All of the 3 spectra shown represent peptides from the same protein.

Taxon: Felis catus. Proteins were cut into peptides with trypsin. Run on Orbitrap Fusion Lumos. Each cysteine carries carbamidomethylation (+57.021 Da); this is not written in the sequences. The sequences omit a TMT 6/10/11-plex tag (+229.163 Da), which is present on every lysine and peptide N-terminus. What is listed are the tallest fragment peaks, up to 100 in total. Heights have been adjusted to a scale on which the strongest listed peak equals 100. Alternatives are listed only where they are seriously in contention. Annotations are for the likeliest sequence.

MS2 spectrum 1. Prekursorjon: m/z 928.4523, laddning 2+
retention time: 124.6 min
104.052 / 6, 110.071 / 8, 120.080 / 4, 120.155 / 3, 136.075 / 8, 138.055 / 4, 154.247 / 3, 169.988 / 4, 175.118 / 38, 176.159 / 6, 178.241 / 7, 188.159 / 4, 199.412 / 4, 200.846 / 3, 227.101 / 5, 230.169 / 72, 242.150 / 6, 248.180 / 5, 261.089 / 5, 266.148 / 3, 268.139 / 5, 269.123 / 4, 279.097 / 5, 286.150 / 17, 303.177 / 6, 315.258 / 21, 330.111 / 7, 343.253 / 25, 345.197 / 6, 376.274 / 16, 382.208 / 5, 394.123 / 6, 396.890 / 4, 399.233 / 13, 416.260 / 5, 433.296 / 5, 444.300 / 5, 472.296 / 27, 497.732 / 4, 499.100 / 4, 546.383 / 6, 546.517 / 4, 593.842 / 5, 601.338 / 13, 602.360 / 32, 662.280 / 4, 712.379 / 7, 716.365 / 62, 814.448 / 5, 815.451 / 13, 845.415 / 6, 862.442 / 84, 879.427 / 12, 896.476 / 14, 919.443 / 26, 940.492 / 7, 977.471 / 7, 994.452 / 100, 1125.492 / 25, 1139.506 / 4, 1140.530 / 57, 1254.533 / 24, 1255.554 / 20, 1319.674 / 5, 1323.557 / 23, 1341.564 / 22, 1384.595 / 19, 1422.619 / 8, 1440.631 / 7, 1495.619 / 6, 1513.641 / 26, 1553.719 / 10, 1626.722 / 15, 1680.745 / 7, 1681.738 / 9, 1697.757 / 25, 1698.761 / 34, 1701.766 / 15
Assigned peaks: 994.452 -> b6 | 862.442 -> y7 | 230.169 -> tag ion | 716.365 -> b4 | 1140.530 -> y9 | 175.118 -> y1 | 602.360 -> y5 | 472.296 -> b2 | 1513.641 -> y12 | 919.443 -> p-H2O(2+) | 1125.492 -> b7 | 343.253 -> b1 | 1254.533 -> b8 | 1323.557 -> b9-H2O | 1341.564 -> b9 | 315.258 -> a1 | 1255.554 -> y10 | 1384.595 -> y11 | 286.150 -> y2-NH3 | 399.233 -> y3-NH3 | 601.338 -> b3 | 879.427 -> b5 | 1553.719 -> b11 | 136.075 -> immonium Y | 1422.619 -> b10-H2O | 977.471 -> y8 | 1440.631 -> b10 | 242.150 -> internal LQ | 1495.619 -> y12-H2O | 845.415 -> y7-NH3 | 104.052 -> immonium M | 303.177 -> y2 | 394.123 -> internal DYD | 444.300 -> a2 | 416.260 -> y3 | 279.097 -> internal DY | 261.089 -> internal ME
Candidate peptides:
1. LEEDYDMESVLQR (prob. 99%)

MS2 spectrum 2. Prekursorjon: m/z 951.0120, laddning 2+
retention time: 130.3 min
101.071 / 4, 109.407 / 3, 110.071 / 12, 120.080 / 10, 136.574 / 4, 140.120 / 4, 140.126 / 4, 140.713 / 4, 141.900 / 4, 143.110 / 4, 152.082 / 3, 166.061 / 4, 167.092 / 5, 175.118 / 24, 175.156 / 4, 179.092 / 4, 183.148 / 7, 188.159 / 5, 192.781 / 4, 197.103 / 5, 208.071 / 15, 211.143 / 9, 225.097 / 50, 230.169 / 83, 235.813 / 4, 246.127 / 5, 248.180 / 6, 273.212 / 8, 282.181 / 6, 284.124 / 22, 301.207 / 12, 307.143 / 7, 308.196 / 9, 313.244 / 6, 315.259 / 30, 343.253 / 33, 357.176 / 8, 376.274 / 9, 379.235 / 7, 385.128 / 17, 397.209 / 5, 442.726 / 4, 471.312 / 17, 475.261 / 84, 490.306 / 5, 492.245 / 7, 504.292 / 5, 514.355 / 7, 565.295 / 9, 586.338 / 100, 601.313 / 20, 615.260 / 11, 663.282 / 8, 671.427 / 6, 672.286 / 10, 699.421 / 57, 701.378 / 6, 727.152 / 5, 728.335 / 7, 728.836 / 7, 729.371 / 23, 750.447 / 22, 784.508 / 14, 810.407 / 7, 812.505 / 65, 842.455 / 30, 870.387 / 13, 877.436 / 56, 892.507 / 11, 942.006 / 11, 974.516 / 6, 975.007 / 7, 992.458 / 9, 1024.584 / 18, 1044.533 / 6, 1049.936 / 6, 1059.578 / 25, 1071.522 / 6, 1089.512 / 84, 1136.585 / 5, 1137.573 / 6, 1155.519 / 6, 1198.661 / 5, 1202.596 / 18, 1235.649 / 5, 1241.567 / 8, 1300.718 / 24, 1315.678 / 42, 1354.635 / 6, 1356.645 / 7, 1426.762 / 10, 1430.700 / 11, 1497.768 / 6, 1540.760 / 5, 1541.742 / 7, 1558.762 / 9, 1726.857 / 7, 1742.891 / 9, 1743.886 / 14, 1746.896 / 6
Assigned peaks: 586.338 -> b3 | 1089.512 -> y10 | 475.261 -> y4 | 230.169 -> tag ion | 812.505 -> b5 | 699.421 -> b4 | 877.436 -> y8 | 1315.678 -> y12 | 343.253 -> b1 | 315.259 -> a1 | 175.118 -> y1 | 1024.584 -> b7 | 1202.596 -> y11 | 471.312 -> b2 | 784.508 -> a5 | 1430.700 -> y13 | 942.006 -> p-H2O(2+) | 615.260 -> internal PDSSID | 1426.762 -> b11 | 211.143 -> internal LP | 1558.762 -> y14 | 992.458 -> y9 | 357.176 -> internal QDL | 1541.742 -> y14-NH3 | 183.148 -> internal LP-CO | 671.427 -> a4 | 1540.760 -> y14-H2O | 101.071 -> immonium Q
Candidate peptides:
1. IQDLLPDSSIDAQTR (prob. 99%)

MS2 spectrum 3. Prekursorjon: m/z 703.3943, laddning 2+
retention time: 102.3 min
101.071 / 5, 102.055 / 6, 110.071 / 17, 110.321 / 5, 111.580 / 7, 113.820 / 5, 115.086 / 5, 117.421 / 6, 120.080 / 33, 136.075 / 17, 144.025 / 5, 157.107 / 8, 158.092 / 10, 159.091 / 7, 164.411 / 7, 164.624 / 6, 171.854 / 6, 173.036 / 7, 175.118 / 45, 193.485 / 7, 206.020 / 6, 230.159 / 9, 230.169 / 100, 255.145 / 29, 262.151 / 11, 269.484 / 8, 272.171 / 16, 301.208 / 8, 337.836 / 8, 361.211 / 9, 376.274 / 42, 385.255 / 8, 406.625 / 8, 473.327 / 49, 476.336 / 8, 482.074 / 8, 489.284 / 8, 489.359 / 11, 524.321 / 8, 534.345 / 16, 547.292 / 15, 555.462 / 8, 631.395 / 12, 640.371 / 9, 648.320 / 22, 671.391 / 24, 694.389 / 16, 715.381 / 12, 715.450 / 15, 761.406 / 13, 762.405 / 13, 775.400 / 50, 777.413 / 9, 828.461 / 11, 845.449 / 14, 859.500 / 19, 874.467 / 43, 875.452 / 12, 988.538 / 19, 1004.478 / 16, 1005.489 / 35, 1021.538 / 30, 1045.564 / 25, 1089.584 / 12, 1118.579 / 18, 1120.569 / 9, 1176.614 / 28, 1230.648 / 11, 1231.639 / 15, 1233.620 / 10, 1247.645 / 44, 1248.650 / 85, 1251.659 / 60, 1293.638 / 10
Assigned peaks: 230.169 -> tag ion | 775.400 -> b5 | 175.118 -> y1 | 874.467 -> b6 | 120.080 -> immonium F | 1021.538 -> b7 | 255.145 -> y2-NH3 | 988.538 -> y8 | 859.500 -> y7 | 694.389 -> p-H2O(2+) | 272.171 -> y2 | 547.292 -> b3 | 1089.584 -> y9 | 631.395 -> y5 | 158.092 -> y1-NH3 | 385.255 -> y3 | 157.107 -> y1-H2O | 102.055 -> immonium E
Candidate peptides:
1. STEVEVFLPR (prob. 90%)

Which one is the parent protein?
Serpin domain-containing protein (SERPINB9, A0ABI7XTT4).

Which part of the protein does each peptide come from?
IQDLLPDSSIDAQTR (216-230), STEVEVFLPR (334-343), LEEDYDMESVLQR (346-358).

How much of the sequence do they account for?
38 out of 447 residues (9%).